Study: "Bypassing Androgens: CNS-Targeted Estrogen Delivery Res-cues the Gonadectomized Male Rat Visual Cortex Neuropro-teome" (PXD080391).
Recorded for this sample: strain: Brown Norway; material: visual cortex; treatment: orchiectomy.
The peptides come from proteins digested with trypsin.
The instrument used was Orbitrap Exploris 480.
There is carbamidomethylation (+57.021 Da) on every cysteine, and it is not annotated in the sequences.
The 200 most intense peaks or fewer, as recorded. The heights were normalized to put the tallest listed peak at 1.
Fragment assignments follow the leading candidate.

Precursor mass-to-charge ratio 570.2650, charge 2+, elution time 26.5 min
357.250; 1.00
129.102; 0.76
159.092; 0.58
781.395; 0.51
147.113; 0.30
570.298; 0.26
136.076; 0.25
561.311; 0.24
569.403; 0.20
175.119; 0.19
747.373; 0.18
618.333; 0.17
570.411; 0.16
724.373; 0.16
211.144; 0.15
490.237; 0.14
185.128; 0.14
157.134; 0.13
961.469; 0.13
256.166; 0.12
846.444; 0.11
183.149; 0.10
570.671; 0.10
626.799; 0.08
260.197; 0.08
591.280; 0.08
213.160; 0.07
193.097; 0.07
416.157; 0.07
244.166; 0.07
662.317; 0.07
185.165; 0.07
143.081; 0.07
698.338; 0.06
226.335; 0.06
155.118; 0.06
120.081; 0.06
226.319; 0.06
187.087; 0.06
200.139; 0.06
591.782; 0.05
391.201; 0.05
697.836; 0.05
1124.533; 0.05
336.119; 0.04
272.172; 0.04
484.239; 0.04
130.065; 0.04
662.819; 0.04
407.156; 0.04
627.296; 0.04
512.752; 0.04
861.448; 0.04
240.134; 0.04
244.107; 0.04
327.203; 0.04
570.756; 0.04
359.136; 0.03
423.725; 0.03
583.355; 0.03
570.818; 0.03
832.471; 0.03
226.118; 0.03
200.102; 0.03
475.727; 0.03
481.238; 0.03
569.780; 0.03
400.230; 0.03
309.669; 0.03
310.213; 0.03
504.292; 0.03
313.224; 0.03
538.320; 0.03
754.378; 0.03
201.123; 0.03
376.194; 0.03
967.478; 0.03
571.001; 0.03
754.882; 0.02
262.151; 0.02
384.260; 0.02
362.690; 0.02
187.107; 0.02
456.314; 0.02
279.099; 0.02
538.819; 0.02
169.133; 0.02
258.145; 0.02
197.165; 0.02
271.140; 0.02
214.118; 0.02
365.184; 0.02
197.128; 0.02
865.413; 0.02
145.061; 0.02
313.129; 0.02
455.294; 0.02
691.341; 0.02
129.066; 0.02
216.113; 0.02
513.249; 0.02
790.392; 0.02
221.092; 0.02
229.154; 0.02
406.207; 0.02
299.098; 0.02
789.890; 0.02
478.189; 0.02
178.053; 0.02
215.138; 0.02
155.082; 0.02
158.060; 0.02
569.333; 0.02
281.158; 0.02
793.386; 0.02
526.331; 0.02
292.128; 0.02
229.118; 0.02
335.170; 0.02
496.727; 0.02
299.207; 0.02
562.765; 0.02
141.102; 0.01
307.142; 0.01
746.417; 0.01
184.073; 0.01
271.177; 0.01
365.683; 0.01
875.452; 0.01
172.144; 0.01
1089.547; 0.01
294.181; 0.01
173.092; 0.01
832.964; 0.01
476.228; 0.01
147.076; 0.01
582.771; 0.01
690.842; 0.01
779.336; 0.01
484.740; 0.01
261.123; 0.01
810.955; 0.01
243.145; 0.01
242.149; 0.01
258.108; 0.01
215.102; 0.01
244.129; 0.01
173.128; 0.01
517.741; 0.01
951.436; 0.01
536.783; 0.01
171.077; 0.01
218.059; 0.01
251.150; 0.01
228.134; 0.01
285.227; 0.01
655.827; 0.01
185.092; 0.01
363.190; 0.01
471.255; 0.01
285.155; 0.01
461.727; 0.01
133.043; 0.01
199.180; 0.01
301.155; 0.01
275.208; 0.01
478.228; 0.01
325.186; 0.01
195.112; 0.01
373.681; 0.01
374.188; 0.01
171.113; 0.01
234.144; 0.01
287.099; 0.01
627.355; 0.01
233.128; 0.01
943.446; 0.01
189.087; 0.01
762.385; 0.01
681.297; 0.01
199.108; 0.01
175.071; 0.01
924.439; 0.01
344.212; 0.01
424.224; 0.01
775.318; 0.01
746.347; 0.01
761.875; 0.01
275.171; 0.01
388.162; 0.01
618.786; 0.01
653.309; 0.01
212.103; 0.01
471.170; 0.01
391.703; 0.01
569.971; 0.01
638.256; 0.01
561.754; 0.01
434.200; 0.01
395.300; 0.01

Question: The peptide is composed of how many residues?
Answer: Peptide length = 10 residues.

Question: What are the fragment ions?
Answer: {"136.08": "imm. Y", "145.06": "a2", "159.09": "imm. W", "175.12": "y1", "281.16": "y5++", "359.14": "b3", "362.69": "y6++", "363.19": "y6++ 13C", "388.16": "a4", "391.20": "y7++", "391.70": "y7++ 13C", "400.23": "y3-NH3", "416.16": "b4", "475.73": "y8-NH3++", "476.23": "y8-NH3++ 13C", "484.24": "y8++", "484.74": "y8++ 13C", "504.29": "y4", "512.75": "y9++", "513.25": "y9++ 13C", "561.31": "y5", "561.75": "prec-NH3++", "724.37": "y6", "781.40": "y7", "967.48": "y8"}

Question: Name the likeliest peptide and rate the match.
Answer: {"DGWGYGSNKR": "99%"}
Probably mixed in: KALAAAGYDVEKNNSR, charge 3, m/z 569.63; its peaks: b2 200.14, y2 262.15, b3 313.22, y3 376.19, b4 384.26, y4 490.24, b6 526.33, b7 583.36, y5 618.33, b8 746.42, y6 747.37, y7 846.44, b9 861.45, y8 961.47, y9 1124.53